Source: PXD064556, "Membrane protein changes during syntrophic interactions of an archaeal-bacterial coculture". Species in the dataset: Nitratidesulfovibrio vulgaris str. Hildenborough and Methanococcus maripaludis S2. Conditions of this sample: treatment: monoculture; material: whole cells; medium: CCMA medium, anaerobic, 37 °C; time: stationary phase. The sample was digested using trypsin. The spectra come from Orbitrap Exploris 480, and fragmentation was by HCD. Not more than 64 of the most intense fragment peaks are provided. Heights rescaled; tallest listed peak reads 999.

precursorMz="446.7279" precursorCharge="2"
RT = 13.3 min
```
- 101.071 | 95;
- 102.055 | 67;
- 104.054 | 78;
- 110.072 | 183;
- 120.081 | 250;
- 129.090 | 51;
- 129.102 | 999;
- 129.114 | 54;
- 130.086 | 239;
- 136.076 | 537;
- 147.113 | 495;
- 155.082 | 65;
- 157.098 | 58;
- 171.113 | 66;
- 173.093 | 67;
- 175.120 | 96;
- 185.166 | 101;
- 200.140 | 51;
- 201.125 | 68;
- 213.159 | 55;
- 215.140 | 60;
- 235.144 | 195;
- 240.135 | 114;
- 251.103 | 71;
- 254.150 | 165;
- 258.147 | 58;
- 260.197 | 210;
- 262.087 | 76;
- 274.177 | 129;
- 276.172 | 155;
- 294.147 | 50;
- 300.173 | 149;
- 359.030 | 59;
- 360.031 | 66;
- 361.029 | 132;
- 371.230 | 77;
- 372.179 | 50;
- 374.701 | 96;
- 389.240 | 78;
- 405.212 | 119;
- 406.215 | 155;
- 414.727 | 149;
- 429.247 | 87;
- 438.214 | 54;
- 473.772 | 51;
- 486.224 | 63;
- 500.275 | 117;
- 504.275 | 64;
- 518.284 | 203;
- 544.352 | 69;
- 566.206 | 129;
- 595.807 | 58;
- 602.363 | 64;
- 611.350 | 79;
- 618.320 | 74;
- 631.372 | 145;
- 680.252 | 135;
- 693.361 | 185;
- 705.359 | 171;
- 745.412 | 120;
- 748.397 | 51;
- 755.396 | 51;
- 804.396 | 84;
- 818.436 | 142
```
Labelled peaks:
y1 +K	147.113
y2 +I	260.197
y3 +E	389.240
y4 +E	518.284
y5 +I	631.372
y6 +N	745.412
b2 +M(+15.99)N	262.087
y1-H2O	129.102
y1-NH3	130.086
y3-H2O	371.230
y4-H2O	500.275
prec-CH4SO++	414.727
prec-NH3++	438.214
int. IEE	372.179
int. NIEE	486.224
immonium E	102.055
immonium M	104.054
Proposed sequence: M(+15.99)NIEEIK
Estimated confidence: very high
PTMs: oxidation on M1
Precursor mass error: +4.6 ppm
Intensity explained: 39%
Source protein: ABC transporter ATPase subunit (MMP0272, Q6M0J8)
Protein's organism: Methanococcus maripaludis
Measured neutral mass: 891.441 Da
Order taken from the database: none